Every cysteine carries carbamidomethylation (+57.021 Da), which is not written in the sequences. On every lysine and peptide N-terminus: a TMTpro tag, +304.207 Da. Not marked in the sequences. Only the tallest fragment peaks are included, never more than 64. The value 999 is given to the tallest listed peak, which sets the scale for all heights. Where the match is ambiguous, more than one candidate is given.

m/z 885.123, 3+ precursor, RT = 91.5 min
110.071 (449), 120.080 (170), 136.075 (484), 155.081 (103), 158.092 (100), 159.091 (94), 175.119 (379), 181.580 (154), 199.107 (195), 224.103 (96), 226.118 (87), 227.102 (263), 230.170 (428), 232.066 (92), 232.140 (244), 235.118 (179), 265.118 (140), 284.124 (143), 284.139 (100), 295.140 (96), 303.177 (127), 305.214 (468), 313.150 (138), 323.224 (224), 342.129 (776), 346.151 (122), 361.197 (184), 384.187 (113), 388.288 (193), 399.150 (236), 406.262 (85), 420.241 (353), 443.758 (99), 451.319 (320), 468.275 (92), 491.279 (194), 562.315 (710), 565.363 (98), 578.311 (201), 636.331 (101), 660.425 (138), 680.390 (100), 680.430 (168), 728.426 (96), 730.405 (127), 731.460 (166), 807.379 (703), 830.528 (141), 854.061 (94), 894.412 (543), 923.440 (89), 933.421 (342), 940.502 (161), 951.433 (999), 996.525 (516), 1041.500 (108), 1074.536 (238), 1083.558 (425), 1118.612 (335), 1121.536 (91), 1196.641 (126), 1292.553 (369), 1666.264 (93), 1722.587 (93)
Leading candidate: DAAPASQEPSQALSPPAGLAEWR
Probability: 0.90
Modified residues: only the fixed ones | Molecular formula: C110[13C]7H182N30[15N]2O38 | Calculated mass: 2652.3468 Da | Share of listed intensity explained: 29% | Backbone bonds with an ion: 10 of 22 | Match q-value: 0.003 | Residues whose order the peaks leave open: P4-A5, S6-E8, P9-A12, P15-E21
Peaks accounted for:
y1 +R: 175.119
y2 +W: 361.197
y9: 996.525
y10 +S: 1083.558
y11 +L: 1196.641
b1 +D: 420.241
b2 +A: 491.279
b3 +A: 562.315
b5 +PA: 730.405
b8 +SQE: 1074.536
y1-NH3: 158.092
internal-PAG: 226.118
internal-PSQ-H2O: 295.140
internal-PSQ: 313.150
internal-PASQ: 384.187
imm W: 159.091
cleaved tag: 305.214

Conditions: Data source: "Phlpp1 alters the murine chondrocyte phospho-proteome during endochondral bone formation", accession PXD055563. Sample origin: Mus musculus. Sample details: material: chondrocytes; extract: total protein (unenriched); fraction: 06. The protein sample was treated with trypsin for digestion. Instrument for these spectra: Orbitrap Fusion Lumos.